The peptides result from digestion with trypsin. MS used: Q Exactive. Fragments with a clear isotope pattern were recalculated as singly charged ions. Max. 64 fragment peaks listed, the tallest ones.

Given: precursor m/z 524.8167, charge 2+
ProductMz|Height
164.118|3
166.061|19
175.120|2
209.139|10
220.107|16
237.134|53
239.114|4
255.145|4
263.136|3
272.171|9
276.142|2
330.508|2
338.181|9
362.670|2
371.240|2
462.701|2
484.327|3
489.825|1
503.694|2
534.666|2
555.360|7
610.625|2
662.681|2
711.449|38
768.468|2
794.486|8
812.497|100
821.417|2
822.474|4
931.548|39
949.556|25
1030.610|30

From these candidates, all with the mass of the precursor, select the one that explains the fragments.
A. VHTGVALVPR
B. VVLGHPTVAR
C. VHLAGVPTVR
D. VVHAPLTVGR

Answer: A (VHTGVALVPR). Ion types: b and y; matched: 10 for A, 3 for B, 4 for C and 2 for D.

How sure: firm
Assigned peaks: {"175.120": "y1", "272.171": "y2", "371.240": "y3", "484.327": "y4", "555.360": "y5", "711.449": "y7", "812.497": "y8", "949.556": "y9", "237.134": "b2", "338.181": "b3", "255.145": "y2-NH3", "794.486": "y8-H2O", "931.548": "y9-H2O", "209.139": "a2", "239.114": "int(HT)"}